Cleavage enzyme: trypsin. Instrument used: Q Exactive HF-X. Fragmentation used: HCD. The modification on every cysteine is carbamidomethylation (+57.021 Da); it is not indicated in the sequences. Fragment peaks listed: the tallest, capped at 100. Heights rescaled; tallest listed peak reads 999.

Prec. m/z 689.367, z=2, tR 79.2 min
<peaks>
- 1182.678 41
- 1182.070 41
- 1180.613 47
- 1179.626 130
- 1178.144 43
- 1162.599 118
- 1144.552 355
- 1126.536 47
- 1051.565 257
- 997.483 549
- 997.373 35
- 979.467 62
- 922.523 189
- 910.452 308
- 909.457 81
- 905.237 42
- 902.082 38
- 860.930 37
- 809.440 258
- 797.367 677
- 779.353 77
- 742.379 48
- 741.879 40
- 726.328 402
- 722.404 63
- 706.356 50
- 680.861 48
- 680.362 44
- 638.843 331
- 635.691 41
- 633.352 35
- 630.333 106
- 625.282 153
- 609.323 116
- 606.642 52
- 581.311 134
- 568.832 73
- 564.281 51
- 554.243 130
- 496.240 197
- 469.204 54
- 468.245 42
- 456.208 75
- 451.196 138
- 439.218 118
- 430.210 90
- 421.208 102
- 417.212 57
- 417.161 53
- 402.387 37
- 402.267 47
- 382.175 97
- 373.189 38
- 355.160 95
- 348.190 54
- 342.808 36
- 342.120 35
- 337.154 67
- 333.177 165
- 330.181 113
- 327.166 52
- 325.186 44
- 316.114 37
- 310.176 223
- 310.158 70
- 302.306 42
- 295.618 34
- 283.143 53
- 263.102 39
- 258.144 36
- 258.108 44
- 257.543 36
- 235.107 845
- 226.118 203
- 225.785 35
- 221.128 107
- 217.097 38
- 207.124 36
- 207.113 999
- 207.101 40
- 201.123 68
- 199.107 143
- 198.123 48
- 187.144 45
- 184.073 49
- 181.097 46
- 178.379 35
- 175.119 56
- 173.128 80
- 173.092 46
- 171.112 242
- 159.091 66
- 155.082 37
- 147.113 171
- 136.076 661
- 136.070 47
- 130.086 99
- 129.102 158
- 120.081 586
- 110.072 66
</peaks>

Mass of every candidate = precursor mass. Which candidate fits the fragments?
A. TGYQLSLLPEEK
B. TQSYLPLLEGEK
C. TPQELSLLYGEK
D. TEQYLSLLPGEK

The peptide is TPQELSLLYGEK (C).

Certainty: 0.99
Marked peaks:
* 129.102 = y1-H2O
* 130.086 = y1-NH3
* 136.076 = immonium Y
* 147.113 = y1
* 171.112 = a2
* 181.097 = b2-H2O
* 199.107 = b2
* 258.144 = y2-H2O
* 327.166 = b3
* 333.177 = y3
* 355.160 = int. PQE
* 456.208 = b4
* 468.245 = int. PQEL
* 496.240 = y4
* 581.311 = y10-H2O++
* 609.323 = y5
* 630.333 = y11-NH3++
* 638.843 = y11++
* 680.362 = precursor-H2O++
* 680.861 = precursor-H2O++ isotope
* 722.404 = y6
* 809.440 = y7
* 922.523 = y8
* 1051.565 = y9
* 1162.599 = y10-NH3
* 1179.626 = y10
Looks chimeric with: AYFSLATADEYK (2+, m/z 689.83): b2 235.107, y2 310.176, b3 382.175, y3 439.218, b4 469.204, y4 554.243, y5 625.282, y6 726.328, y7 797.367, y8 910.452, y9 997.483, y10 1144.552